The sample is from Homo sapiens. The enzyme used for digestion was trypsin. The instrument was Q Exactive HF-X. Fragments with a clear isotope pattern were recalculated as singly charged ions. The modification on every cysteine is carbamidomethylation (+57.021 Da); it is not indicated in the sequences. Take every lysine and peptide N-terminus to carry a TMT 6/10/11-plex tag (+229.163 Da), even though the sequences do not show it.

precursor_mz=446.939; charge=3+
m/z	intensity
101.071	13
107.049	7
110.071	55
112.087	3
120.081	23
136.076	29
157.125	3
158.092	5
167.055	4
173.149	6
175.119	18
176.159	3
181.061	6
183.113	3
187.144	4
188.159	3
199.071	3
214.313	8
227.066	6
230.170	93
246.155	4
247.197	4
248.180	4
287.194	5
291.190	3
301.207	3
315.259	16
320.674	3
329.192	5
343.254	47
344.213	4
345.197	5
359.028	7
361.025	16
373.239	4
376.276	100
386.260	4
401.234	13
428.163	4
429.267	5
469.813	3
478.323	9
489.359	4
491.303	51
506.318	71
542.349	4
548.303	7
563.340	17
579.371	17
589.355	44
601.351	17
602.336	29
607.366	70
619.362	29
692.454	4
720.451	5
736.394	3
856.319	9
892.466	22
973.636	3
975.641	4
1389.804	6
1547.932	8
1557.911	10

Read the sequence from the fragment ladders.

The precursor, m/z 446.939 with charge state 3+, has neutral mass 1337.795 Da.

y series read C-terminus first; origin at water plus a proton (19.018):
y1 376.276: +357.258 = K(+229.16)
y2 491.303: +115.027 = D
y3 619.362: +128.059 = Q
Remaining mass between the last y ion and MH+: 719.44 = a stretch that the mass alone does not identify

The b series is read from the N-terminus and starts from a proton (1.007):
b1 343.254: +342.247 = L/I with the terminal +229.16
b2 506.318: +163.064 = Y
b3 607.366: +101.048 = T
b4 720.451: +113.085 = L/I
MH+ minus water minus the last b ion: 600.34 = a stretch that the mass alone does not identify

The matching sequence is LYTLQDK, which has a calculated mass of 1337.796 Da. Caveat: nothing in these steps tells L from I.

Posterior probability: 95%
Fragment assignments:
y1	376.276
intact tag	230.170
b2	506.318
b3	607.366
y2	491.303
b1	343.254
b3-H2O	589.355
y3	619.362
y3-NH3	602.336
imm Y	136.076
y3-H2O	601.351
a3	579.371
a1	315.259
imm Q	101.071
a2	478.323
b4	720.451
a4	692.454
y2^2	246.155